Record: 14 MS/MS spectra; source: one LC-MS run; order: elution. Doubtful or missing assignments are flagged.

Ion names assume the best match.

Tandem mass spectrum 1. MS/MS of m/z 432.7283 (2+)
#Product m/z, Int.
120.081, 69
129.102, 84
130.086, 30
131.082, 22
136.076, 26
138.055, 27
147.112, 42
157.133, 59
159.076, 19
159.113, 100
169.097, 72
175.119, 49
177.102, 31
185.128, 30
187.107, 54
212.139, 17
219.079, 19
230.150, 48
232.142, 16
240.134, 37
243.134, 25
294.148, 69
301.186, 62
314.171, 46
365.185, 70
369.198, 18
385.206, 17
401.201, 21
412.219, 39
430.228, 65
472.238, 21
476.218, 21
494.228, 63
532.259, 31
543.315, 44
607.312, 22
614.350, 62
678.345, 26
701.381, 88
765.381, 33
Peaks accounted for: 147.112 = y1 | 294.148 = y2 | 365.185 = y3 | 494.228 = y4 | 607.312 = y5 | 678.345 = y6 | 765.381 = y7 | 187.107 = b2 | 129.102 = y1-H2O | 130.086 = y1-NH3 | 301.186 = y3-CH4SO | 430.228 = y4-CH4SO | 476.218 = y4-H2O | 543.315 = y5-CH4SO | 614.350 = y6-CH4SO | 701.381 = y7-CH4SO | 169.097 = b2-H2O | 240.134 = b3-H2O | 159.113 = a2 | 230.150 = a3 | 131.082 = internal-SA-CO | 157.133 = internal-AI-CO | 159.076 = internal-SA | 185.128 = internal-AI | 219.079 = internal-AM[Oxidation] | 243.134 = internal-IE | 314.171 = internal-AIE | 385.206 = internal-AIEA | 401.201 = internal-SAIE
ID: VSAIEAM[Oxidation]K
Confidence in the match: 99%

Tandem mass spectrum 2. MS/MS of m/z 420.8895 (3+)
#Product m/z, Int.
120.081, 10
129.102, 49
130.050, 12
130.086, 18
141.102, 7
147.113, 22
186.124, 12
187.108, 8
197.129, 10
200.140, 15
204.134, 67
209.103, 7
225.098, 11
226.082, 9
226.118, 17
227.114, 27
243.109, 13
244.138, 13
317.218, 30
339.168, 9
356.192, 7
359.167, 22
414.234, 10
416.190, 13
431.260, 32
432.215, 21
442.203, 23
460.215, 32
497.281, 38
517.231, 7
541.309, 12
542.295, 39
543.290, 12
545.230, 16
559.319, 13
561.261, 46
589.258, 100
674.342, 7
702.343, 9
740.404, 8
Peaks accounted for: 147.113 = y1 | 204.134 = y2 | 317.218 = y3 | 431.260 = y4 | 559.319 = y5 | 244.138 = b2 | 359.167 = b3 | 460.215 = b4 | 589.258 = b5 | 702.343 = b6 | 129.102 = y1-H2O | 130.086 = y1-NH3 | 186.124 = y2-H2O | 187.108 = y2-NH3 | 414.234 = y4-NH3 | 542.295 = y5-NH3 | 227.114 = b2-NH3 | 442.203 = b4-H2O | 561.261 = a5 | 674.342 = a6 | 243.109 = internal-QN | 356.192 = internal-LQN
ID: SRDTELQNLGK
Confidence in the match: 99%

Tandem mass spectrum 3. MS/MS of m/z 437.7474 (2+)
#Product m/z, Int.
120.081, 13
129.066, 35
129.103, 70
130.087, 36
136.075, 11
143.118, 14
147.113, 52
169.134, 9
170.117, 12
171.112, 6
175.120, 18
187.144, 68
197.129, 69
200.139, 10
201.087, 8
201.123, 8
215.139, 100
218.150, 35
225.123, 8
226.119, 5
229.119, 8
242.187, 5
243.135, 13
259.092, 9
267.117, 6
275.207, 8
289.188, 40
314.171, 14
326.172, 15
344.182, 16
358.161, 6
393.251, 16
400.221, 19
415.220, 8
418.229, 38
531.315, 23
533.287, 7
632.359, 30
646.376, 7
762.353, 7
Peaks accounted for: 147.113 = y1 | 218.150 = y2 | 289.188 = y3 | 418.229 = y4 | 531.315 = y5 | 632.359 = y6 | 243.135 = b2 | 344.182 = b3 | 129.103 = y1-H2O | 130.087 = y1-NH3 | 200.139 = y2-H2O | 201.123 = y2-NH3 | 400.221 = y4-H2O | 225.123 = b2-H2O | 326.172 = b3-H2O | 215.139 = a2 | 201.087 = internal-EA | 314.171 = internal-LEA | 415.220 = internal-TLEA
ID: EITLEAAK
Confidence in the match: 99%

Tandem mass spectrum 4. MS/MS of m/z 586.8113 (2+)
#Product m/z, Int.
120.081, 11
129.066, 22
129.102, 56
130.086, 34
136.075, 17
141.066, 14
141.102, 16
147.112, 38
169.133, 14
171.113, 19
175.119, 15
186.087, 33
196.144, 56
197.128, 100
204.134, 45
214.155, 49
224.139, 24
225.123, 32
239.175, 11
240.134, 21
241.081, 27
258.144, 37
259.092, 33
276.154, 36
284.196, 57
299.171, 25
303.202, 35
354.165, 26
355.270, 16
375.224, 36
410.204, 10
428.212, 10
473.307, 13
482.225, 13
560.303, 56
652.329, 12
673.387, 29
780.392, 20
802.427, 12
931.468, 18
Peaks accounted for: 147.112 = y1 | 276.154 = y2 | 375.224 = y3 | 560.303 = y5 | 673.387 = y6 | 802.427 = y7 | 931.468 = y8 | 129.102 = y1-H2O | 130.086 = y1-NH3 | 258.144 = y2-H2O | 224.139 = b2-H2O | 225.123 = b2-NH3 | 354.165 = b3-NH3 | 482.225 = b4-H2O | 652.329 = b6-H2O | 780.392 = b7-H2O | 214.155 = a2 | 171.113 = internal-LG | 186.087 = internal-GQ | 241.081 = internal-EE-H2O | 259.092 = internal-EE | 299.171 = internal-LGQ | 428.212 = internal-ELGQ
ID: QLEELGQVEK
Confidence in the match: 99%

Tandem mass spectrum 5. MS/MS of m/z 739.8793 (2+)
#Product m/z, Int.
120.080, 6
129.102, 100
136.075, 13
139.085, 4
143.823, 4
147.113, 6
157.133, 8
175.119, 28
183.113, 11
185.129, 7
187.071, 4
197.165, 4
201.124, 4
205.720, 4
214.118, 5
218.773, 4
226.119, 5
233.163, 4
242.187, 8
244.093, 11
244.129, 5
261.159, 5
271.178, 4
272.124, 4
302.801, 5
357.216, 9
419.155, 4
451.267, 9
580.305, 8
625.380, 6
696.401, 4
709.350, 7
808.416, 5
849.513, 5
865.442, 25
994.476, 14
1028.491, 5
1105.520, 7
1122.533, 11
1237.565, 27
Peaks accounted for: 175.119 = y1 | 451.267 = y3 | 580.305 = y4 | 709.350 = y5 | 808.416 = y6 | 865.442 = y7 | 994.476 = y8 | 1122.533 = y9 | 1237.565 = y10 | 242.187 = b2 | 357.216 = b3 | 1028.491 = b9 | 271.178 = y2-NH3 | 1105.520 = y9-NH3 | 187.071 = internal-EG | 244.093 = internal-DQ | 244.129 = internal-KD | 136.075 = Imm-Y
ID: LKDQEGVEEYIR
Confidence in the match: 99%

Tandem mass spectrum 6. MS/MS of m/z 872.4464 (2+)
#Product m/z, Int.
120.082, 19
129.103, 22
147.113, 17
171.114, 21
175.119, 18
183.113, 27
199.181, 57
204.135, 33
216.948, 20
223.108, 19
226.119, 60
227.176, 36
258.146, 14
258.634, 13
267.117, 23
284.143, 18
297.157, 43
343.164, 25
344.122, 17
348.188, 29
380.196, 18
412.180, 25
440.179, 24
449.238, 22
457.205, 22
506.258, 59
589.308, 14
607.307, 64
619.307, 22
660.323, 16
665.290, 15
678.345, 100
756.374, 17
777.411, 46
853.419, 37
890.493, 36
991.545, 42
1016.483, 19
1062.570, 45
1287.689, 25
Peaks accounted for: 147.113 = y1 | 204.135 = y2 | 348.188 = y4 | 449.238 = y5 | 506.258 = y6 | 607.307 = y7 | 678.345 = y8 | 777.411 = y9 | 890.493 = y10 | 991.545 = y11 | 1062.570 = y12 | 1287.689 = y14 | 171.114 = b2 | 343.164 = b4 | 457.205 = b5 | 129.103 = y1-H2O | 440.179 = b5-NH3 | 665.290 = b7-NH3 | 226.119 = internal-PQ | 297.157 = internal-PQA | 344.122 = internal-GGDN
ID: LGGDNPQATLVATGTGSGK
Confidence in the match: 99%

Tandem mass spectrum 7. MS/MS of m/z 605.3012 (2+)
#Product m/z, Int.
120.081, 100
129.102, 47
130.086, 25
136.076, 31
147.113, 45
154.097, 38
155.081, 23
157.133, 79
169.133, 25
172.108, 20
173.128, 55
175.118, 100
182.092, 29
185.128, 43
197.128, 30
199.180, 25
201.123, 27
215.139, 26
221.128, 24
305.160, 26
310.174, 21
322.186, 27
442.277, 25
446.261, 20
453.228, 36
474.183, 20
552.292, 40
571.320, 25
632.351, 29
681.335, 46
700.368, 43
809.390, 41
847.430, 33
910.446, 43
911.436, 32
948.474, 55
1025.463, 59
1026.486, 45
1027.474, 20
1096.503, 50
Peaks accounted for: 175.118 = y1 | 322.186 = y2 | 453.228 = y3 | 552.292 = y4 | 681.335 = y5 | 809.390 = y6 | 910.446 = y7 | 1025.463 = y8 | 1096.503 = y9 | 185.128 = b2 | 305.160 = y2-NH3 | 157.133 = a2 | 474.183 = internal-DTQE | 120.081 = Imm-F
ID: IADTQEVMFR
Confidence in the match: 99%

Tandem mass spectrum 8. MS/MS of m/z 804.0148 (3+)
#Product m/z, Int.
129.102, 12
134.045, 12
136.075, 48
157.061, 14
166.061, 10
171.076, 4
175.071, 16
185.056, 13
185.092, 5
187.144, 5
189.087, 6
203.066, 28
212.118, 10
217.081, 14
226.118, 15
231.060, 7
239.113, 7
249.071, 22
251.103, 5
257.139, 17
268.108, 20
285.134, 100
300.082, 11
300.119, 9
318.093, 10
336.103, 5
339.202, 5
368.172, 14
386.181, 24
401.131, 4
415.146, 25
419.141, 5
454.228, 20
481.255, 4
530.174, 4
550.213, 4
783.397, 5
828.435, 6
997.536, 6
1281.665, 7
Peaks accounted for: 134.045 = y1 | 249.071 = y2 | 336.103 = y3 | 285.134 = b2 | 386.181 = b3 | 828.435 = b8 | 1281.665 = b12 | 231.060 = y2-H2O | 318.093 = y3-H2O | 368.172 = b3-H2O | 481.255 = b4-H2O | 257.139 = a2 | 175.071 = internal-SD-CO | 185.056 = internal-SD-H2O | 185.092 = internal-PS | 189.087 = internal-TD-CO | 203.066 = internal-SD | 217.081 = internal-TD | 226.118 = internal-PQ | 239.113 = internal-HT | 300.119 = internal-DPS | 339.202 = internal-PQL | 415.146 = internal-DPSD | 419.141 = internal-TDSD | 454.228 = internal-PQLD | 136.075 = Imm-Y
ID: FHTLSGGKPQLDPSDDYTDSDD
Confidence in the match: 90%

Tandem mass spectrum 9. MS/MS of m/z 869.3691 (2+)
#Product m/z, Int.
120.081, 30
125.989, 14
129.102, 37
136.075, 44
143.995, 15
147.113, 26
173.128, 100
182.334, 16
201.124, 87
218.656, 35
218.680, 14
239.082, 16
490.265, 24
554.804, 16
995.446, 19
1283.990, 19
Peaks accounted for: 147.113 = y1 | 490.265 = y6 | 201.124 = b2 | 129.102 = y1-H2O | 173.128 = a2 | 136.075 = Imm-Y
ID: TVMSEM[Oxidation]GYAMMGSGAAK
Confidence in the match: 30%
Other contenders: TVMSEMGYAM[Oxidation]MGSGAAK (15%); TVMSEMGYAMM[Oxidation]GSGAAK (10%)
The site of the modification is ambiguous.

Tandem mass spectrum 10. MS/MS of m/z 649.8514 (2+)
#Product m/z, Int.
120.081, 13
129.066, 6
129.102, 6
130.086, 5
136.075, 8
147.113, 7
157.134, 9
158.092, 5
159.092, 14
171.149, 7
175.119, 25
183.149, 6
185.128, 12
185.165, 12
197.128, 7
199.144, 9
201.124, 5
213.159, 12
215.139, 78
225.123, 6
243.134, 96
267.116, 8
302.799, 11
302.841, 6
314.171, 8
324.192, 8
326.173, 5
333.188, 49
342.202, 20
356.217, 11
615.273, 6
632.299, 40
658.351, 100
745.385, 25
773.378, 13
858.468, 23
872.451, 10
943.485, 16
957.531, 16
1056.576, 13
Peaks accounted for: 175.119 = y1 | 333.188 = y3 | 658.351 = y6 | 773.378 = y7 | 872.451 = y8 | 943.485 = y9 | 1056.576 = y10 | 243.134 = b2 | 356.217 = b3 | 158.092 = y1-NH3 | 225.123 = b2-H2O | 215.139 = a2 | 157.134 = internal-IA-CO | 185.128 = internal-IA | 314.171 = internal-EIA | 326.173 = internal-DPI
ID: IEIAVDPIDGTR
Confidence in the match: 99%

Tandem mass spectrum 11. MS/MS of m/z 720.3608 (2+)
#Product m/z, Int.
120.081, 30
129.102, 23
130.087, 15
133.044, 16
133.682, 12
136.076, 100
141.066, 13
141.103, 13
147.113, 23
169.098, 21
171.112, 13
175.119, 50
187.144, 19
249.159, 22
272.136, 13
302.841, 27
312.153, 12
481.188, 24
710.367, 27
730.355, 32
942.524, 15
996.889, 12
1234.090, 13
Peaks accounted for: 175.119 = y1 | 710.367 = y5 | 272.136 = b2 | 730.355 = b6 | 481.188 = y3-NH3 | 133.044 = Imm-C(cam) | 136.076 = Imm-Y
ID: RDVMIDLVC[Carbamidomethyl]YR
Confidence in the match: 90%

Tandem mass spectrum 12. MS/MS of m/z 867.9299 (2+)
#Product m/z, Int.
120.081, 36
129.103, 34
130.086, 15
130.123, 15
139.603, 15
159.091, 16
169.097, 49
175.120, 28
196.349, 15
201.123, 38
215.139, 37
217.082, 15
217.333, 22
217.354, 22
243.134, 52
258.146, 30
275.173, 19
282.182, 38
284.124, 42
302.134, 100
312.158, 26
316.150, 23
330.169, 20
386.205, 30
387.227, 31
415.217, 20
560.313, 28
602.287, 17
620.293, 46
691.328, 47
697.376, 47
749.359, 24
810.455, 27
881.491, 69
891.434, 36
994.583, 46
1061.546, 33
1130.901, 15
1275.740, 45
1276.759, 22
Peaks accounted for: 275.173 = y2 | 620.293 = y5 | 691.328 = y6 | 891.434 = y8 | 1061.546 = y10 | 302.134 = b3 | 415.217 = b4 | 129.103 = y1-H2O | 130.086 = y1-NH3 | 258.146 = y2-NH3 | 386.205 = y3-H2O | 602.287 = y5-H2O | 169.097 = b2-H2O | 284.124 = b3-H2O | 316.150 = internal-SDI
ID: VSDIMQGISIASEEQK
Confidence in the match: 90%

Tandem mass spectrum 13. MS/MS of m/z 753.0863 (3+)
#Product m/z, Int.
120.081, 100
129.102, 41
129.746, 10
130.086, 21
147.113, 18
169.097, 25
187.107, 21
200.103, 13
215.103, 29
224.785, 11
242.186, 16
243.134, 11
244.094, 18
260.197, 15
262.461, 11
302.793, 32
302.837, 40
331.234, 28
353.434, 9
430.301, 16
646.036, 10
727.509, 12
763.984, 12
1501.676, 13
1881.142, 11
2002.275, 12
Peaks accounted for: 147.113 = y1 | 260.197 = y2 | 331.234 = y3 | 430.301 = y4 | 727.509 = y7 | 215.103 = b2 | 129.102 = y1-H2O | 130.086 = y1-NH3 | 242.186 = y2-H2O | 187.107 = a2 | 200.103 = internal-AQ | 243.134 = internal-LE | 244.094 = internal-NE | 120.081 = Imm-F
ID: VDFNEAQLKENLEALLVALK
Confidence in the match: 90%

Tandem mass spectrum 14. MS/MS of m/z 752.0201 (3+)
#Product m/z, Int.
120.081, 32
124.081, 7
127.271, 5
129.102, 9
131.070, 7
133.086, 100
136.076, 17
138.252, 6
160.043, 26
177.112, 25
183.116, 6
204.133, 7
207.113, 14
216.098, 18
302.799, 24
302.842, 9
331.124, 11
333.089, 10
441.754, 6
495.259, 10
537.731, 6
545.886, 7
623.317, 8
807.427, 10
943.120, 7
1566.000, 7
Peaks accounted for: 204.133 = y2 | 495.259 = y4 | 623.317 = y5 | 807.427 = y7 | 216.098 = b2 | 331.124 = b3 | 129.102 = y1-H2O | 120.081 = Imm-F | 136.076 = Imm-Y
ID: NTDMFGYVDGLSFALQYQGK
Confidence in the match: 90%

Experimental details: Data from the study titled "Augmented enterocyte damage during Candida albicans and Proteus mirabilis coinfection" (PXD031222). The study's record names Candida albicans and Proteus mirabilis HI4320. Sample conditions: strain: HI4320; medium: KBM cell culture medium; treatment: none (unconditioned medium); time: 5 h. The protease here was trypsin. The peptides were measured on Q Exactive HF.